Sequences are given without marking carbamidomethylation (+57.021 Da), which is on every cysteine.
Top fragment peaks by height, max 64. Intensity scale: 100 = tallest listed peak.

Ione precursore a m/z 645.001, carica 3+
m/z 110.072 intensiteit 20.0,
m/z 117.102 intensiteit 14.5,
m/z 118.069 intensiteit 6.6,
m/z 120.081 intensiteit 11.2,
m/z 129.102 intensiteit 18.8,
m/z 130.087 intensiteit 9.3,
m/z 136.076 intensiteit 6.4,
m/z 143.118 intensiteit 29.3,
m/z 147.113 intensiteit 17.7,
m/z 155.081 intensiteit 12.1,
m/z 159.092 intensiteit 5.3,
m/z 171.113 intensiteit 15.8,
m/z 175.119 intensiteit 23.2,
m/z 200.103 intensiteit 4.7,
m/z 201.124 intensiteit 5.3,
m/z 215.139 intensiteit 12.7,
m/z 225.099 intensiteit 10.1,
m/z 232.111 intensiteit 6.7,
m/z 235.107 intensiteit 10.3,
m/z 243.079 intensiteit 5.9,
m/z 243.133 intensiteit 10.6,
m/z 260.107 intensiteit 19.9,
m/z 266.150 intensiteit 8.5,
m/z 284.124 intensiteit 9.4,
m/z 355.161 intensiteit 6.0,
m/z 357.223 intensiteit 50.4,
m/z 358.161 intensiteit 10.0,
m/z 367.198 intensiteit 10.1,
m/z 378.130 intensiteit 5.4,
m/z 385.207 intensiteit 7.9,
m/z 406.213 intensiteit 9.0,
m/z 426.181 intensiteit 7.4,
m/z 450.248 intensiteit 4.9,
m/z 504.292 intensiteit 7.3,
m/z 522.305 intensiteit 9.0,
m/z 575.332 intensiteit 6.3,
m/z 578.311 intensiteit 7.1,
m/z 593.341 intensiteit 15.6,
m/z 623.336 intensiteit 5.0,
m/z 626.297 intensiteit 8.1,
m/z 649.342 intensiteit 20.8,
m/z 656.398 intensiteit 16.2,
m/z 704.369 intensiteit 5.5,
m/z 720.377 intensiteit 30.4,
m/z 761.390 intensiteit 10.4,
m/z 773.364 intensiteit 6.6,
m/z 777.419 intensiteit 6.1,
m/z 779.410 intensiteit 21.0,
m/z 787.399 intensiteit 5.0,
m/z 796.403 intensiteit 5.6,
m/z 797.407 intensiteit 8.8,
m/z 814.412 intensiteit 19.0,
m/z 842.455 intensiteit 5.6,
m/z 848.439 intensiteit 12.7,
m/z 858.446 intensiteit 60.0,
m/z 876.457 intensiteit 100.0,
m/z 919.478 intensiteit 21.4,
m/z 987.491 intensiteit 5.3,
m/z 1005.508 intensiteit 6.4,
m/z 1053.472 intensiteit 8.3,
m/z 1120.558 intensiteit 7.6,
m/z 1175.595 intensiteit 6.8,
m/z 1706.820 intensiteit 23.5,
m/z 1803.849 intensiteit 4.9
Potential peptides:
#1 IEDLSSQLQAQAAQQFR (90%)
PTMs: none
Elemental formula: C82H133N25O29
Monoisotopic mass: 1931.9701 Da
Share of listed intensity explained: 22%
Bonds covered: 10 of 16
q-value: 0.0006
Source protein: NAC-A/B domain-containing protein (LOC100842994, A0A0Q3HLY7)
Residues: 136-152
Precursor neutral mass: 1931.981 Da
Stretches of unproven order: I1-E2, L4-Q7, L8-Q9, Q15-F16
Peak identities:
m/z 110.072 intensiteit 20.0 n/a,
m/z 117.102 intensiteit 14.5 n/a,
m/z 118.069 intensiteit 6.6 n/a,
m/z 120.081 intensiteit 11.2 imm(F),
m/z 129.102 intensiteit 18.8 n/a,
m/z 130.087 intensiteit 9.3 n/a,
m/z 136.076 intensiteit 6.4 n/a,
m/z 143.118 intensiteit 29.3 n/a,
m/z 147.113 intensiteit 17.7 n/a,
m/z 155.081 intensiteit 12.1 n/a,
m/z 159.092 intensiteit 5.3 n/a,
m/z 171.113 intensiteit 15.8 n/a,
m/z 175.119 intensiteit 23.2 y1,
m/z 200.103 intensiteit 4.7 n/a,
m/z 201.124 intensiteit 5.3 n/a,
m/z 215.139 intensiteit 12.7 a2,
m/z 225.099 intensiteit 10.1 n/a,
m/z 232.111 intensiteit 6.7 n/a,
m/z 235.107 intensiteit 10.3 n/a,
m/z 243.079 intensiteit 5.9 n/a,
m/z 243.133 intensiteit 10.6 b2,
m/z 260.107 intensiteit 19.9 n/a,
m/z 266.150 intensiteit 8.5 n/a,
m/z 284.124 intensiteit 9.4 n/a,
m/z 355.161 intensiteit 6.0 n/a,
m/z 357.223 intensiteit 50.4 n/a,
m/z 358.161 intensiteit 10.0 b3,
m/z 367.198 intensiteit 10.1 n/a,
m/z 378.130 intensiteit 5.4 n/a,
m/z 385.207 intensiteit 7.9 n/a,
m/z 406.213 intensiteit 9.0 n/a,
m/z 426.181 intensiteit 7.4 n/a,
m/z 450.248 intensiteit 4.9 y3,
m/z 504.292 intensiteit 7.3 n/a,
m/z 522.305 intensiteit 9.0 n/a,
m/z 575.332 intensiteit 6.3 n/a,
m/z 578.311 intensiteit 7.1 y4,
m/z 593.341 intensiteit 15.6 n/a,
m/z 623.336 intensiteit 5.0 n/a,
m/z 626.297 intensiteit 8.1 n/a,
m/z 649.342 intensiteit 20.8 y5,
m/z 656.398 intensiteit 16.2 n/a,
m/z 704.369 intensiteit 5.5 n/a,
m/z 720.377 intensiteit 30.4 y6,
m/z 761.390 intensiteit 10.4 n/a,
m/z 773.364 intensiteit 6.6 b7,
m/z 777.419 intensiteit 6.1 n/a,
m/z 779.410 intensiteit 21.0 y14-H2O(2+),
m/z 787.399 intensiteit 5.0 n/a,
m/z 796.403 intensiteit 5.6 n/a,
m/z 797.407 intensiteit 8.8 n/a,
m/z 814.412 intensiteit 19.0 n/a,
m/z 842.455 intensiteit 5.6 n/a,
m/z 848.439 intensiteit 12.7 y7,
m/z 858.446 intensiteit 60.0 n/a,
m/z 876.457 intensiteit 100.0 n/a,
m/z 919.478 intensiteit 21.4 y8,
m/z 987.491 intensiteit 5.3 n/a,
m/z 1005.508 intensiteit 6.4 n/a,
m/z 1053.472 intensiteit 8.3 n/a,
m/z 1120.558 intensiteit 7.6 n/a,
m/z 1175.595 intensiteit 6.8 n/a,
m/z 1706.820 intensiteit 23.5 n/a,
m/z 1803.849 intensiteit 4.9 n/a
Likely also present: VCPSVTLGLEPGEAFTVR (3+, m/z 644.67): 260.107: b2, 522.305: y4, 593.341: y5, 814.412: b8, 876.457: y8

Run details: Sample: Brachypodium distachyon. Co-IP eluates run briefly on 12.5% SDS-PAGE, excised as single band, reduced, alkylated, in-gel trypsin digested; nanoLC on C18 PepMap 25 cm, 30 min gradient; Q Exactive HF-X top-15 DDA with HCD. Sample conditions: material: leaf; health: healthy; extract: co-immunoprecipitation eluate, in-gel trypsin digest. Enzymatic digestion was performed using trypsin. These are deconvoluted peaks, so an ion of higher charge, the precursor included, can appear at its 1+ m/z.